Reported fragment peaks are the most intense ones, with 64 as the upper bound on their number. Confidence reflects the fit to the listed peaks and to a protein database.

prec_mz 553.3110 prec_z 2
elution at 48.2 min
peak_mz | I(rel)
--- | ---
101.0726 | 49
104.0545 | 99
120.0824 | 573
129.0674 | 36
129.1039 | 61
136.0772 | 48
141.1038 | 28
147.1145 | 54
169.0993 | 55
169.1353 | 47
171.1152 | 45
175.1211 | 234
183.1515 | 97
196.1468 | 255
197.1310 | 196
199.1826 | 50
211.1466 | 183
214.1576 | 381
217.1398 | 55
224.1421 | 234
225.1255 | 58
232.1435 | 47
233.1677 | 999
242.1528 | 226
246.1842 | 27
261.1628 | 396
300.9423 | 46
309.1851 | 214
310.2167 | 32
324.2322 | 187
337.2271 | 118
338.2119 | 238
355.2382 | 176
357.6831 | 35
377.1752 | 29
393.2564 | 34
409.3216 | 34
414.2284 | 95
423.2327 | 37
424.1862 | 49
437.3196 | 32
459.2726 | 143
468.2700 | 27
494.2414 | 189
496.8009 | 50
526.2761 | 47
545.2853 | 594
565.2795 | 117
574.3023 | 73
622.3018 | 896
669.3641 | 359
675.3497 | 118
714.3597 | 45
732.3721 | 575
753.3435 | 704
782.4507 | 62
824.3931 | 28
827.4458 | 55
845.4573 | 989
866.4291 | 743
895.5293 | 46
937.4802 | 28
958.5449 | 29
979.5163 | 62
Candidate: FILGTDNIGR 99%
Monoisotopic mass: 1104.5928 Da
Mass error: +13.3 ppm
Intensity explained: 37%
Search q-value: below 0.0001
Measured neutral mass: 1104.607 Da
Interpreted peaks: 233.17 is a2, 845.46 is y8, 732.37 is y7, 120.08 is immonium F, 261.16 is b2, 175.12 is y1, 459.27 is y4, 675.35 is y6, 414.23 is y8-H2O^2, 574.30 is y5, 827.45 is y8-H2O, 232.14 is y2, 714.36 is y7-H2O, 423.23 is y8^2, 357.68 is y7-H2O^2, 958.54 is y9
Probably mixed in: QLLMGAGFDR/2 at m/z 554.29, with 242.15 is b2, 355.24 is b3, 494.24 is y4, 565.28 is y5, 622.30 is y6, 753.34 is y7, 866.43 is y8, 979.52 is y9

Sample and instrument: Sample details: material: bacterial cells; medium: meat simulation medium; time: exponential growth phase. Cleavage enzyme: trypsin. Instrument and fragmentation method: Q Exactive HF-X, HCD.